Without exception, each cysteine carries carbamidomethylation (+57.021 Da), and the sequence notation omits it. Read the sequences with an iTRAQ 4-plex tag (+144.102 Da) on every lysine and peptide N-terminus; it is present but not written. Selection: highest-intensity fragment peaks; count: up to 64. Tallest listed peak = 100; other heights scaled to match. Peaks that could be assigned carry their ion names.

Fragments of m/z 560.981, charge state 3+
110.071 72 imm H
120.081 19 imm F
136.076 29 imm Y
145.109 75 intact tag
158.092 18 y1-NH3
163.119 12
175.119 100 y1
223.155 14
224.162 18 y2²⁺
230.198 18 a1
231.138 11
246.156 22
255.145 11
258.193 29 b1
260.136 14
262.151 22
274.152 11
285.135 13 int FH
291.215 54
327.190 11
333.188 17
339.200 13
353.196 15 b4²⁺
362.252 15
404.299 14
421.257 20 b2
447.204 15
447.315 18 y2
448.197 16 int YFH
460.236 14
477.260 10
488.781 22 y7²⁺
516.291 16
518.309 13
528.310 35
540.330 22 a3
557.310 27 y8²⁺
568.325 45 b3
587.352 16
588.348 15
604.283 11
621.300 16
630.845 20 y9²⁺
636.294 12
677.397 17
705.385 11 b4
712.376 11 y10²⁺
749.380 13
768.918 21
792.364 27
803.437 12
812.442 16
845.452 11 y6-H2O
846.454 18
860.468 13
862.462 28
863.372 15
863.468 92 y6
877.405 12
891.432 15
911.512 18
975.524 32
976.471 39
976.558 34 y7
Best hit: LYFHIGETEKR, 99%
Mods: only the fixed ones
Calculated monoisotopic mass: 1679.9239 Da
Cleavages seen: 7 of 10
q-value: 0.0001
Protein match: Transmembrane emp24 domain-containing protein 4 (Tmed4, Q8R1V4)
Organism: Mus musculus
Measured neutral mass: 1679.921 Da
Specificity: one end was not made by the enzyme
Order taken from the database: G6-E9

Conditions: Organism: Mus musculus. Conditions of this sample: material: sperm; itraq mix: Cmtm4 knockout and wild type. Proteins were digested with trypsin. Recorded on Q Exactive.